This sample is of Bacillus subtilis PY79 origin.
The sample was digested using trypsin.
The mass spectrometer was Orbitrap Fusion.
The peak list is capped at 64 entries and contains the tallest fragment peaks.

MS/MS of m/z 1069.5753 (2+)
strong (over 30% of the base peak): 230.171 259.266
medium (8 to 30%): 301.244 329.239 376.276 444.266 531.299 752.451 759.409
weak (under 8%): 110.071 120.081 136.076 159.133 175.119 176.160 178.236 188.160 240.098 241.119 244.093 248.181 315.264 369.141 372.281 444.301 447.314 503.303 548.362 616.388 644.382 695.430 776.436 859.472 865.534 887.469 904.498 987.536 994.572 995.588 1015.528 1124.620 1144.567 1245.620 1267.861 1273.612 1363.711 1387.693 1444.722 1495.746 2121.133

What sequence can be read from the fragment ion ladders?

In neutral form, the 2+ precursor at m/z 1069.5753 has a mass of 2137.136 Da.

The y ions, taken from the C-terminus, build up from water plus a proton (19.018):
y1 376.276: +357.258 = K(+229.16)
y2 447.314: +71.038 = A
y3 548.362: +101.048 = T
y4 695.430: +147.068 = F
y5 752.451: +57.021 = G
y6 865.534: +113.083 = L/I
y7 994.572: +129.038 = E
How far from the last y ion to MH+? 1143.57 = an unassigned stretch

b ions: N-terminus first, starting mass one proton (1.007):
b1 329.239: +328.232 = V with the terminal +229.16
b2 444.266: +115.027 = D
b3 531.299: +87.033 = S
b4 644.382: +113.083 = L/I
b5 759.409: +115.027 = D
b6 887.469: +128.060 = Q
b7 1015.528: +128.059 = Q
b8 1144.567: +129.039 = E
b9 1273.612: +129.045 = E

(tmt)-VDSLDQQEELGFTAK(tmt), calculated mass 2137.131 Da, is the peptide that was matched. Note that the steps do not separate L from I.

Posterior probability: 0.99
Fragment assignments:
120.081	immonium F
230.171	tag ion
244.093	internal-DQ
301.244	a1
329.239	b1
376.276	y1
444.266	b2
447.314	y2
503.303	a3
531.299	b3
548.362	y3
616.388	a4
644.382	b4
695.430	y4
752.451	y5
759.409	b5
859.472	a6
865.534	y6
887.469	b6
987.536	a7
994.572	y7
1015.528	b7
1144.567	b8
1245.620	a9
1273.612	b9